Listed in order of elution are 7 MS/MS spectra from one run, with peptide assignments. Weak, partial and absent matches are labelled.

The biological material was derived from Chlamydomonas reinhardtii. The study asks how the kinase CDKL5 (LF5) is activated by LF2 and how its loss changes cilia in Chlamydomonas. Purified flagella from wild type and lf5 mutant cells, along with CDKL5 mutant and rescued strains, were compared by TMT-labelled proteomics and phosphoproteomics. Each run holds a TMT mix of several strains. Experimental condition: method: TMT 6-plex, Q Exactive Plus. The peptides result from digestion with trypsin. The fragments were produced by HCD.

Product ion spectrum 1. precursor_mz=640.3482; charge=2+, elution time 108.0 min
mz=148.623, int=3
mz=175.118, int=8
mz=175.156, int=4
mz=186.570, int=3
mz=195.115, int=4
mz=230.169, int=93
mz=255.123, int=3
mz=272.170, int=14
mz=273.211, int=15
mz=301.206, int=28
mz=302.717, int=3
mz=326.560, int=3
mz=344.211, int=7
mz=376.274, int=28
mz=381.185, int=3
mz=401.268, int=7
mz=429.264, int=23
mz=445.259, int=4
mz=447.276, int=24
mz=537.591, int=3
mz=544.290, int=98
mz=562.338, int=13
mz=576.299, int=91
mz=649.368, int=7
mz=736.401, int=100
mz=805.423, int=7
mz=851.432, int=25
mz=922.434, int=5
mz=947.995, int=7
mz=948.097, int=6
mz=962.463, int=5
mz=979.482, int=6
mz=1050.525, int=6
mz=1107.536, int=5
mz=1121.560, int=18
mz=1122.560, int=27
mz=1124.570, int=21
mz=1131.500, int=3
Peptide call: (tmt)-AQN(deam)SSGEK(tmt)
Confidence: 99%
Matched intensity: 61%
Fragment matches:
mz=148.623, int=3, label=?
mz=175.118, int=8, label=?
mz=175.156, int=4, label=?
mz=186.570, int=3, label=?
mz=195.115, int=4, label=?
mz=230.169, int=93, label=cleaved tag
mz=255.123, int=3, label=?
mz=272.170, int=14, label=?
mz=273.211, int=15, label=a1
mz=301.206, int=28, label=b1
mz=302.717, int=3, label=?
mz=326.560, int=3, label=?
mz=344.211, int=7, label=?
mz=376.274, int=28, label=y1
mz=381.185, int=3, label=?
mz=401.268, int=7, label=a2
mz=429.264, int=23, label=b2
mz=445.259, int=4, label=?
mz=447.276, int=24, label=?
mz=537.591, int=3, label=?
mz=544.290, int=98, label=b3
mz=562.338, int=13, label=y3
mz=576.299, int=91, label=?
mz=649.368, int=7, label=y4
mz=736.401, int=100, label=y5
mz=805.423, int=7, label=?
mz=851.432, int=25, label=y6
mz=922.434, int=5, label=?
mz=947.995, int=7, label=?
mz=948.097, int=6, label=?
mz=962.463, int=5, label=y7-NH3
mz=979.482, int=6, label=y7
mz=1050.525, int=6, label=?
mz=1107.536, int=5, label=?
mz=1121.560, int=18, label=?
mz=1122.560, int=27, label=?
mz=1124.570, int=21, label=?
mz=1131.500, int=3, label=?

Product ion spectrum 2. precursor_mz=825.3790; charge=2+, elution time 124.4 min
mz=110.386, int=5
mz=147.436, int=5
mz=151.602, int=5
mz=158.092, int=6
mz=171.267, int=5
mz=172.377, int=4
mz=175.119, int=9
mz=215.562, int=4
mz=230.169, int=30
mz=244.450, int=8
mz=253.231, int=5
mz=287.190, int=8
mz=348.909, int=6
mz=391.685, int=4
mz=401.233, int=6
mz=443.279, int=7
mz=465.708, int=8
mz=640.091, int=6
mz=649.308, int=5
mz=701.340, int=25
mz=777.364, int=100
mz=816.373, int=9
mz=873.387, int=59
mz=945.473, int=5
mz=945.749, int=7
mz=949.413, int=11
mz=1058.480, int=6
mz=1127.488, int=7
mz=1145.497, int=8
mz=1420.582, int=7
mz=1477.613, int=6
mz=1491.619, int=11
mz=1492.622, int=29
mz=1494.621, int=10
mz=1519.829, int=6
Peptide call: (tmt)-GGGGGGEGDGAGSMAAGR
Confidence: 90%
Matched intensity: 64%
Fragment matches:
mz=110.386, int=5, label=?
mz=147.436, int=5, label=?
mz=151.602, int=5, label=?
mz=158.092, int=6, label=y1-NH3
mz=171.267, int=5, label=?
mz=172.377, int=4, label=?
mz=175.119, int=9, label=y1
mz=215.562, int=4, label=?
mz=230.169, int=30, label=cleaved tag
mz=244.450, int=8, label=?
mz=253.231, int=5, label=?
mz=287.190, int=8, label=b1
mz=348.909, int=6, label=?
mz=391.685, int=4, label=?
mz=401.233, int=6, label=b3
mz=443.279, int=7, label=?
mz=465.708, int=8, label=?
mz=640.091, int=6, label=?
mz=649.308, int=5, label=y7
mz=701.340, int=25, label=b7
mz=777.364, int=100, label=y9
mz=816.373, int=9, label=prec-H2O²⁺
mz=873.387, int=59, label=b9
mz=945.473, int=5, label=?
mz=945.749, int=7, label=?
mz=949.413, int=11, label=y11
mz=1058.480, int=6, label=?
mz=1127.488, int=7, label=b13-H2O
mz=1145.497, int=8, label=b13
mz=1420.582, int=7, label=?
mz=1477.613, int=6, label=?
mz=1491.619, int=11, label=?
mz=1492.622, int=29, label=?
mz=1494.621, int=10, label=?
mz=1519.829, int=6, label=?

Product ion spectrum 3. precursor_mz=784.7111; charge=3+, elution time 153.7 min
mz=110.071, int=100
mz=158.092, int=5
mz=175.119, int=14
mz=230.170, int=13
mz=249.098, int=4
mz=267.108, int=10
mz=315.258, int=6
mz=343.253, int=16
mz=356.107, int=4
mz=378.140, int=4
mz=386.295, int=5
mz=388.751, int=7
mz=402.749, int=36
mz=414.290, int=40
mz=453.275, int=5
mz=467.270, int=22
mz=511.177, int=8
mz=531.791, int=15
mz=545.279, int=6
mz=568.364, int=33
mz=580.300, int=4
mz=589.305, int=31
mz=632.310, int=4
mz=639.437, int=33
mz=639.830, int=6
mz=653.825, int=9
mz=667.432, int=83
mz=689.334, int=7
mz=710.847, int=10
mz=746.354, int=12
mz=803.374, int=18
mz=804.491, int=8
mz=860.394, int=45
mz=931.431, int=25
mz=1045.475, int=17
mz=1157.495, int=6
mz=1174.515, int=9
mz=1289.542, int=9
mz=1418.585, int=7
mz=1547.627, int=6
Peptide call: (tmt)-LAPGVHEEDENAGGGGSGGGAQR picked at isotope +1
Confidence: 99%
Matched intensity: 96%
Fragment matches:
mz=110.071, int=100, label=imm(H)
mz=158.092, int=5, label=y1-NH3
mz=175.119, int=14, label=y1
mz=230.170, int=13, label=cleaved tag
mz=249.098, int=4, label=internal HE-H2O
mz=267.108, int=10, label=internal HE
mz=315.258, int=6, label=a1
mz=343.253, int=16, label=b1
mz=356.107, int=4, label=?
mz=378.140, int=4, label=?
mz=386.295, int=5, label=a2
mz=388.751, int=7, label=?
mz=402.749, int=36, label=b6²⁺
mz=414.290, int=40, label=b2
mz=453.275, int=5, label=?
mz=467.270, int=22, label=b7²⁺
mz=511.177, int=8, label=internal HEED
mz=531.791, int=15, label=b8²⁺
mz=545.279, int=6, label=y6
mz=568.364, int=33, label=b4
mz=580.300, int=4, label=b9-H2O²⁺
mz=589.305, int=31, label=b9²⁺
mz=632.310, int=4, label=y7
mz=639.437, int=33, label=a5
mz=639.830, int=6, label=?
mz=653.825, int=9, label=b10²⁺
mz=667.432, int=83, label=b5
mz=689.334, int=7, label=y8
mz=710.847, int=10, label=b11²⁺
mz=746.354, int=12, label=y9
mz=803.374, int=18, label=y10
mz=804.491, int=8, label=b6
mz=860.394, int=45, label=y11
mz=931.431, int=25, label=y12
mz=1045.475, int=17, label=y13
mz=1157.495, int=6, label=y14-NH3
mz=1174.515, int=9, label=y14
mz=1289.542, int=9, label=y15
mz=1418.585, int=7, label=y16
mz=1547.627, int=6, label=y17

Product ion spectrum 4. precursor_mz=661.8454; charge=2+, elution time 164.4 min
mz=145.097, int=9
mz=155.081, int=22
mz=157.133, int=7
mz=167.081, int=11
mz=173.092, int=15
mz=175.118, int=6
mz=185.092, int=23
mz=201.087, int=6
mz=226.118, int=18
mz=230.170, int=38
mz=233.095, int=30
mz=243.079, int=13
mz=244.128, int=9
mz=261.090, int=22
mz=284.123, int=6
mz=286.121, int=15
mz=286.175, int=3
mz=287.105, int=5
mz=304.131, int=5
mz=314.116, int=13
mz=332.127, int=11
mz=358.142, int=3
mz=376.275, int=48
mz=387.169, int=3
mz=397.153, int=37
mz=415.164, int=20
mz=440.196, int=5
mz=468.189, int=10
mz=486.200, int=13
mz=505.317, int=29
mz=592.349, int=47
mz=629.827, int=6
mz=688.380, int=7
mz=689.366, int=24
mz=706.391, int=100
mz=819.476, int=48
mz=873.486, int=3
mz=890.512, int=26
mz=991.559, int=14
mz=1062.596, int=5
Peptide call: EMATAINSEK(tmt)
Confidence: 99%
Matched intensity: 81%
Fragment matches:
mz=145.097, int=9, label=internal AT-CO
mz=155.081, int=22, label=internal AT-H2O
mz=157.133, int=7, label=?
mz=167.081, int=11, label=?
mz=173.092, int=15, label=internal AT
mz=175.118, int=6, label=?
mz=185.092, int=23, label=?
mz=201.087, int=6, label=?
mz=226.118, int=18, label=internal ATA-H2O
mz=230.170, int=38, label=cleaved tag
mz=233.095, int=30, label=a2
mz=243.079, int=13, label=b2-H2O
mz=244.128, int=9, label=internal ATA
mz=261.090, int=22, label=b2
mz=284.123, int=6, label=?
mz=286.121, int=15, label=?
mz=286.175, int=3, label=internal TAI
mz=287.105, int=5, label=?
mz=304.131, int=5, label=a3
mz=314.116, int=13, label=b3-H2O
mz=332.127, int=11, label=b3
mz=358.142, int=3, label=?
mz=376.275, int=48, label=y1
mz=387.169, int=3, label=?
mz=397.153, int=37, label=?
mz=415.164, int=20, label=b4-H2O
mz=440.196, int=5, label=?
mz=468.189, int=10, label=?
mz=486.200, int=13, label=b5-H2O
mz=505.317, int=29, label=y2
mz=592.349, int=47, label=y3
mz=629.827, int=6, label=?
mz=688.380, int=7, label=y4-H2O
mz=689.366, int=24, label=y4-NH3
mz=706.391, int=100, label=y4
mz=819.476, int=48, label=y5
mz=873.486, int=3, label=y6-NH3
mz=890.512, int=26, label=y6
mz=991.559, int=14, label=y7
mz=1062.596, int=5, label=y8

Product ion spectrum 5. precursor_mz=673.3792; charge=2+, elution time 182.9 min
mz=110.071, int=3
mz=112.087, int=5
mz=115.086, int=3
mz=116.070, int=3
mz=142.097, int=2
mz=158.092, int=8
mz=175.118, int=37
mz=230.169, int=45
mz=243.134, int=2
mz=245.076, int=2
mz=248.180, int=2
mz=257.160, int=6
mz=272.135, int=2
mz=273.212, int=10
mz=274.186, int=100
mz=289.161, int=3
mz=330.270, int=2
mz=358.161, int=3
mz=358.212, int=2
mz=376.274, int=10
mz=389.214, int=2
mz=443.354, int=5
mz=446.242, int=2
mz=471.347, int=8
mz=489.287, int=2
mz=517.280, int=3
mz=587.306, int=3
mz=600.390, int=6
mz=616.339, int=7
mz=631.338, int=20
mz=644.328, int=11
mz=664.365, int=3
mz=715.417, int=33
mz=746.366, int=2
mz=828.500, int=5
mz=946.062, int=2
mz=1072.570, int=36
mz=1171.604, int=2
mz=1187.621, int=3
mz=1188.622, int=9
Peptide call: K(tmt)IEDLEDVR
Confidence: 55%
Competing matches: (tmt)-KIEDLEDVR (35%)
Fragment matches, assuming the first:
mz=110.071, int=3, label=?
mz=112.087, int=5, label=imm(R-NH3)
mz=115.086, int=3, label=?
mz=116.070, int=3, label=?
mz=142.097, int=2, label=?
mz=158.092, int=8, label=y1-NH3
mz=175.118, int=37, label=y1
mz=230.169, int=45, label=cleaved tag
mz=243.134, int=2, label=internal IE
mz=245.076, int=2, label=internal ED
mz=248.180, int=2, label=?
mz=257.160, int=6, label=y2-NH3
mz=272.135, int=2, label=?
mz=273.212, int=10, label=?
mz=274.186, int=100, label=y2
mz=289.161, int=3, label=?
mz=330.270, int=2, label=a1
mz=358.161, int=3, label=internal IED
mz=358.212, int=2, label=b4²⁺
mz=376.274, int=10, label=?
mz=389.214, int=2, label=y3
mz=443.354, int=5, label=a2
mz=446.242, int=2, label=?
mz=471.347, int=8, label=b2
mz=489.287, int=2, label=?
mz=517.280, int=3, label=?
mz=587.306, int=3, label=?
mz=600.390, int=6, label=b3
mz=616.339, int=7, label=?
mz=631.338, int=20, label=y5
mz=644.328, int=11, label=?
mz=664.365, int=3, label=?
mz=715.417, int=33, label=b4
mz=746.366, int=2, label=y6
mz=828.500, int=5, label=b5
mz=946.062, int=2, label=?
mz=1072.570, int=36, label=b7
mz=1171.604, int=2, label=?
mz=1187.621, int=3, label=?
mz=1188.622, int=9, label=?

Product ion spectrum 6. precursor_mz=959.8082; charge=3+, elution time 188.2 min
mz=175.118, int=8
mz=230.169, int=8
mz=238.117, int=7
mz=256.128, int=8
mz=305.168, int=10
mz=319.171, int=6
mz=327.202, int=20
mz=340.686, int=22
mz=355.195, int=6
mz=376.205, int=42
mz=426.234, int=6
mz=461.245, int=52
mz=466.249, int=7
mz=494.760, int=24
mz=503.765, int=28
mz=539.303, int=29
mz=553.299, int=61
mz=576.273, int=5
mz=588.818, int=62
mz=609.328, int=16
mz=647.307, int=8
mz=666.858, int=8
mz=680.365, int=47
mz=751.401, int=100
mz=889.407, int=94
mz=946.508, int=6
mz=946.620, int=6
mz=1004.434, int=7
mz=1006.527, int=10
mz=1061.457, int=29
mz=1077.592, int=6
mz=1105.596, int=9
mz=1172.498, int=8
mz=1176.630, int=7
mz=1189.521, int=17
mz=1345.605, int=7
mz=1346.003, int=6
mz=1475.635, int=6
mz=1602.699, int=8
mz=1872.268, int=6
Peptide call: (tmt)-QGGHAAPTGVAVGAEGVQGN(deam)GGGAADAASGR
Confidence: 99%
Matched intensity: 93%
Fragment matches:
mz=175.118, int=8, label=y1
mz=230.169, int=8, label=cleaved tag
mz=238.117, int=7, label=internal PTG-H2O
mz=256.128, int=8, label=internal PTG
mz=305.168, int=10, label=b4²⁺
mz=319.171, int=6, label=y3
mz=327.202, int=20, label=internal GVAV
mz=340.686, int=22, label=b5²⁺
mz=355.195, int=6, label=internal PTGV
mz=376.205, int=42, label=b6²⁺
mz=426.234, int=6, label=internal PTGVA
mz=461.245, int=52, label=y5
mz=466.249, int=7, label=b8-H2O²⁺
mz=494.760, int=24, label=b9-H2O²⁺
mz=503.765, int=28, label=b9²⁺
mz=539.303, int=29, label=?
mz=553.299, int=61, label=b10²⁺
mz=576.273, int=5, label=y6
mz=588.818, int=62, label=b11²⁺
mz=609.328, int=16, label=b4
mz=647.307, int=8, label=y7
mz=666.858, int=8, label=b13²⁺
mz=680.365, int=47, label=b5
mz=751.401, int=100, label=b6
mz=889.407, int=94, label=y11
mz=946.508, int=6, label=?
mz=946.620, int=6, label=?
mz=1004.434, int=7, label=y12
mz=1006.527, int=10, label=b9
mz=1061.457, int=29, label=y13
mz=1077.592, int=6, label=a10
mz=1105.596, int=9, label=b10
mz=1172.498, int=8, label=y14-NH3
mz=1176.630, int=7, label=b11
mz=1189.521, int=17, label=y14
mz=1345.605, int=7, label=y16
mz=1346.003, int=6, label=?
mz=1475.635, int=6, label=?
mz=1602.699, int=8, label=y19
mz=1872.268, int=6, label=?

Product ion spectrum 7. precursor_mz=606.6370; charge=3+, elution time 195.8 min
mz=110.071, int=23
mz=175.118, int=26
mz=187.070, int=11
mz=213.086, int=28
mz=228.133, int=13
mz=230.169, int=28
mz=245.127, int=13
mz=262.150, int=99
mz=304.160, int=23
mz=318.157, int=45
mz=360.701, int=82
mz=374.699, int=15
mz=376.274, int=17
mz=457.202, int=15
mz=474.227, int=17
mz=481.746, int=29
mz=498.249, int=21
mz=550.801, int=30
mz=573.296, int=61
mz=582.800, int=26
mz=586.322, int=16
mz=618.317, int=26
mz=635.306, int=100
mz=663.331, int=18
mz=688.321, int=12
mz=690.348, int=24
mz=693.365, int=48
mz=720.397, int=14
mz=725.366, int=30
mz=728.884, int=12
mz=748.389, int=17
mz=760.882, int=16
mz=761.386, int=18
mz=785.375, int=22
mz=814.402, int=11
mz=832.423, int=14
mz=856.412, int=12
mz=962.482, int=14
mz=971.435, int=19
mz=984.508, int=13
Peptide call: (tmt)-DH(ox)HIVDAPDVPDSR
Confidence: 70%
Fragment matches:
mz=110.071, int=23, label=imm(H)
mz=175.118, int=26, label=y1
mz=187.070, int=11, label=internal DA
mz=213.086, int=28, label=internal PD
mz=228.133, int=13, label=?
mz=230.169, int=28, label=cleaved tag
mz=245.127, int=13, label=?
mz=262.150, int=99, label=y2
mz=304.160, int=23, label=?
mz=318.157, int=45, label=b3²⁺
mz=360.701, int=82, label=?
mz=374.699, int=15, label=b4²⁺
mz=376.274, int=17, label=?
mz=457.202, int=15, label=y4-NH3
mz=474.227, int=17, label=y4
mz=481.746, int=29, label=b6²⁺
mz=498.249, int=21, label=b2
mz=550.801, int=30, label=?
mz=573.296, int=61, label=y5
mz=582.800, int=26, label=?
mz=586.322, int=16, label=?
mz=618.317, int=26, label=?
mz=635.306, int=100, label=b3
mz=663.331, int=18, label=?
mz=688.321, int=12, label=y6
mz=690.348, int=24, label=?
mz=693.365, int=48, label=?
mz=720.397, int=14, label=a4
mz=725.366, int=30, label=?
mz=728.884, int=12, label=?
mz=748.389, int=17, label=b4
mz=760.882, int=16, label=?
mz=761.386, int=18, label=?
mz=785.375, int=22, label=y7
mz=814.402, int=11, label=?
mz=832.423, int=14, label=?
mz=856.412, int=12, label=y8
mz=962.482, int=14, label=b6
mz=971.435, int=19, label=y9
mz=984.508, int=13, label=?